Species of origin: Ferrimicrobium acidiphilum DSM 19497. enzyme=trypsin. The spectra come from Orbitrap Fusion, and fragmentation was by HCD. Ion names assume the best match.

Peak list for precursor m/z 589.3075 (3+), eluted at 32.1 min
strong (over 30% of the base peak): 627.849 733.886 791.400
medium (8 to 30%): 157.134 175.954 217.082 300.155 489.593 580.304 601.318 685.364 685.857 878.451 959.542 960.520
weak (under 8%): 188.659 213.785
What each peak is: 627.85 y11++; 685.36 y12++; 733.89 y13++; 489.59 y13+++; 791.40 y14++; 300.16 b3; 580.30 b11-H2O++; 157.13 a2
Hits:
1) ALDPDAPIIRDDLEGR [fairly high]
Mods: none; Theoretical neutral mass: 1764.9006 Da; Intensity explained: 72%; Backbone bonds with an ion: 4 of 15; Neutral mass: 1764.901 Da; Cleavage: one end was not made by the enzyme; Order not fixed by the main ion series: A1-L2, A6-R16